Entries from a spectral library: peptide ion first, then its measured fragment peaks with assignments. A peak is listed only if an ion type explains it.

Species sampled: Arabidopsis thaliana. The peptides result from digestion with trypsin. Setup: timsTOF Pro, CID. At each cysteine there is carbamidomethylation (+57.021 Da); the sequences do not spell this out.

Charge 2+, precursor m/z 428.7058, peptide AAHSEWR
252.148; 2.8 = a3
357.676; 32.7 = y5^2+
361.205; 52.7 = y2
393.200; 12.4 = y6^2+
577.280; 100.0 = y4
696.325; 8.9 = y5-18
697.316; 7.4 = y5-17
714.334; 9.3 = y5
767.355; 8.3 = y6-18
785.377; 7.3 = y6
Confidence: fairly high, 90%

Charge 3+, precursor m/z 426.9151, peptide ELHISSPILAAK
289.188; 9.3 = y3
324.230; 7.4 = int. PIL
362.191; 32.4 = b3-18
380.197; 21.4 = b3
395.270; 9.7 = int. PILA
402.271; 23.3 = y4
475.277; 22.9 = b4-18
493.287; 22.5 = b4
515.365; 8.7 = y5
562.299; 19.4 = b5-18
580.314; 17.7 = b5
612.417; 6.4 = y6
649.339; 100.0 = b6-18
667.354; 34.8 = b6
746.399; 2.3 = b7-18
764.404; 2.3 = b7
849.492; 2.5 = a8
877.483; 13.4 = b8
Confidence: fairly high, 90%